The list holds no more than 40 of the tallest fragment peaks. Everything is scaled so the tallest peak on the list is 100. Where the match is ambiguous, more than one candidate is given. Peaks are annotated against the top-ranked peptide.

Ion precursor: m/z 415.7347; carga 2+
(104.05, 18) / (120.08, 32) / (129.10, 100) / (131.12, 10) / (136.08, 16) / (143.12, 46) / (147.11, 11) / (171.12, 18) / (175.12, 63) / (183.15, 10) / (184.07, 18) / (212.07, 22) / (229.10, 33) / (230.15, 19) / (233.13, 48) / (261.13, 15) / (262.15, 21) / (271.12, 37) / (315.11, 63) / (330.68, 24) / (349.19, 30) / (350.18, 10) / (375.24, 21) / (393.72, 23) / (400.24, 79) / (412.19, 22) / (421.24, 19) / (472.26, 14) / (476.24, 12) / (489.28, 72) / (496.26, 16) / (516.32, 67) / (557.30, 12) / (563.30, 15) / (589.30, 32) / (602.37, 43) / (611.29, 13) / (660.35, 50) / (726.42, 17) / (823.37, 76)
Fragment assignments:
489.28,y4+
175.12,y1+
602.37,y5+
229.10,b2+
212.07,b2-NH3+
262.15,y2+
375.24,y3+
472.26,y4-NH3+
Peptide call: NNINLSR
Confidence in the match: very high, 99%
Competing matches: none close
Monoisotopic mass: 829.4406 Da; Mass error: +17.1 ppm; Bond coverage: 5 of 6; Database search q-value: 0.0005; Protein: DUF2273 domain-containing protein (C122C_1165, A0A9Q3SYI7); Observed mass: 829.455 Da; Residues whose order the peaks leave open: none

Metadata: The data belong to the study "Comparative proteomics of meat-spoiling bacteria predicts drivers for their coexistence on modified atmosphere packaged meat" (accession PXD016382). Sample details: material: bacterial cells; medium: meat simulation medium; time: exponential growth phase. The digesting enzyme was trypsin. Instrument and fragmentation method: Q Exactive HF-X, HCD.